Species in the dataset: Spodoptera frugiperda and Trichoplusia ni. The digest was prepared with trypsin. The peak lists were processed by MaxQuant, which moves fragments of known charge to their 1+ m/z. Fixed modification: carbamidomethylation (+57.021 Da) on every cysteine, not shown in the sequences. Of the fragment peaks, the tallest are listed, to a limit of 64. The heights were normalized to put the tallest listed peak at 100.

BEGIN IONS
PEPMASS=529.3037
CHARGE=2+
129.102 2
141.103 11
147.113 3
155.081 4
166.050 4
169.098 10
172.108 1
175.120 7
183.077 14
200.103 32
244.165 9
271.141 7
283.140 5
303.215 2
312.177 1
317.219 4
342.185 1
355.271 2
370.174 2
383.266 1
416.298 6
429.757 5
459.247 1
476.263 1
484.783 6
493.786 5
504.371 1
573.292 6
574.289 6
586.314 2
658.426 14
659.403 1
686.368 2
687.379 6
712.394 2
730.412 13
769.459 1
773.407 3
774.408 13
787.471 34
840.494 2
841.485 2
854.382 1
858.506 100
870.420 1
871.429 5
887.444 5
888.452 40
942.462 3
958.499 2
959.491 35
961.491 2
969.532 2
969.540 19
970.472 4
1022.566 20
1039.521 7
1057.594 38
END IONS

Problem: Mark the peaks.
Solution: 147.113 [y1], 303.215 [y2], 416.298 [y3], 658.426 [y5], 787.471 [y6], 858.506 [y7], 429.757 [y7^2], 493.786 [y8^2], 200.103 [b2], 271.141 [b3], 129.102 [y1-H2O], 769.459 [y6-H2O], 840.494 [y7-H2O], 841.485 [y7-NH3], 969.540 [y8-NH3], 484.783 [y8-H2O^2], 183.077 [b2-NH3], 172.108 [a2]

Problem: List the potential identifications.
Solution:
- AQAEELLRK (0.99)

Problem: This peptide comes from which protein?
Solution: 1-phosphatidylinositol 4,5-bisphosphate phosphodiesterase gamma (LOC113505041, A0A7E5WSW5, Trichoplusia ni), residues 666 to 674.

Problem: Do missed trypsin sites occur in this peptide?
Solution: Missed sites: 1, after R8.

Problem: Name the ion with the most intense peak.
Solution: That's y7 at m/z 858.506, in other words the last 7 residues (AEELLRK), charge 1+.

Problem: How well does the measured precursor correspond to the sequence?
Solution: Theoretical m/z = 529.3037, thus error = +0.1 ppm.